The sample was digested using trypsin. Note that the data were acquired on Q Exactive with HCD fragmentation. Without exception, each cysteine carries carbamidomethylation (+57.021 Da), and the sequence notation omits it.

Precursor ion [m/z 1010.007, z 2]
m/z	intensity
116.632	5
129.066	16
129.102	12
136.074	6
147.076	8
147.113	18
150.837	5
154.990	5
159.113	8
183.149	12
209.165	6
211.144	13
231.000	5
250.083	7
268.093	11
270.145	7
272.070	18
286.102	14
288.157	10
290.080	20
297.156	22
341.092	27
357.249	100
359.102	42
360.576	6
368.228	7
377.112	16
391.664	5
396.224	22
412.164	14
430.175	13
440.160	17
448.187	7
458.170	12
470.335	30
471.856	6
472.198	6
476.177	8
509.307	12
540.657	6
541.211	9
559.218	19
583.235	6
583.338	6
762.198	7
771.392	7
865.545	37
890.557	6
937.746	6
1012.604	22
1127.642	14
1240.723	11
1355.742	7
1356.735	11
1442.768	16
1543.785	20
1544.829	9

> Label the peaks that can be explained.
| m/z | ion |
|---|---|
| 147.11 | y1 |
| 357.25 | y3 |
| 470.34 | y4 |
| 865.55 | y8 |
| 1012.60 | y9 |
| 1127.64 | y10 |
| 1240.72 | y11 |
| 1355.74 | y12 |
| 1442.77 | y13 |
| 290.08 | b2 |
| 377.11 | b3 |
| 476.18 | b4 |
| 129.10 | y1-H2O |
| 272.07 | b2-H2O |
| 359.10 | b3-H2O |
| 458.17 | b4-H2O |
| 559.22 | b5-H2O |
| 448.19 | a4 |
| 183.15 | internal IP-CO |
| 211.14 | internal IP |
| 297.16 | internal PAQ |
| 396.22 | internal PAQV |
| 509.31 | internal PAQVI |
| 1356.74 | y12 M+1 |

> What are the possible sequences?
{"ECSVTSDLDFPAQVIPLK": 0.99}